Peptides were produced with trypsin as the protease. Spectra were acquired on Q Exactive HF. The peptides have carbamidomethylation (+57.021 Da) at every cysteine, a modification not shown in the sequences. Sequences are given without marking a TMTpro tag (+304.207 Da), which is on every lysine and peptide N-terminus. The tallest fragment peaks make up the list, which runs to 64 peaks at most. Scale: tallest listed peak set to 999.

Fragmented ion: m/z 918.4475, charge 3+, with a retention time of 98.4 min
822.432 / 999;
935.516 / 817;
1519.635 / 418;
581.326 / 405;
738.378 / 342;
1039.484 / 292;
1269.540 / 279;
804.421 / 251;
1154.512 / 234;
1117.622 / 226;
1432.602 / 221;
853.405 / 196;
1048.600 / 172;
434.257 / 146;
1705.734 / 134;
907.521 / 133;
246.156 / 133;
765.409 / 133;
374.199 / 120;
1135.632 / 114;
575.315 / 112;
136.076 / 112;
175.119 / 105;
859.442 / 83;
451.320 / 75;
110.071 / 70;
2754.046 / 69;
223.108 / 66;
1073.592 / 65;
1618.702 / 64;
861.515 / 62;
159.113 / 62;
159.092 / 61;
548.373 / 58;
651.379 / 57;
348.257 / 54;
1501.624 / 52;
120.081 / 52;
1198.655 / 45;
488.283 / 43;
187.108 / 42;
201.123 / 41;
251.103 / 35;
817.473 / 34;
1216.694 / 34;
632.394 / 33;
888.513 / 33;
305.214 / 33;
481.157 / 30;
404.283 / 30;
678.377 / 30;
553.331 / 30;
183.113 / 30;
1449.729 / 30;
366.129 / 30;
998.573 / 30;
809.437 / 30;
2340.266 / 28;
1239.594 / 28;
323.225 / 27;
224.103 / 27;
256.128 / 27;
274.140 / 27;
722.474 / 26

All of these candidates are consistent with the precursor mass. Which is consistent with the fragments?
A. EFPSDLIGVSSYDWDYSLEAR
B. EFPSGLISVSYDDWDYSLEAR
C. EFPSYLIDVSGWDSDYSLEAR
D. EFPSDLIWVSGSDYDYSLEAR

EFPSGLISVSYDDWDYSLEAR, candidate B. Matched ions (b and y): 12 for A, 21 for B, 10 for C and 10 for D.

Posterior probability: 99%
Fragment annotation:
mz,ion
120.081,imm. F
136.076,imm. Y
159.092,imm. W
159.113,int. SV-CO
175.119,y1
183.113,int. IS-H2O
187.108,int. SV
201.123,int. IS
223.108,int. SY-CO
246.156,y2
251.103,int. SY
256.128,int. SVS-H2O
274.140,int. SVS
305.214,whole tag
366.129,int. SYD
434.257,b1
481.157,int. SYDD
488.283,y4
553.331,a2
575.315,y5
581.326,b2
678.377,b3
738.378,y6
765.409,b4
804.421,b5-H2O
822.432,b5
853.405,y7
907.521,a6
935.516,b6
1039.484,y8
1048.600,b7
1117.622,b8-H2O
1135.632,b8
1154.512,y9
1216.694,b9-H2O
1269.540,y10
1432.602,y11
1501.624,y12-H2O
1519.635,y12
1618.702,y13
1705.734,y14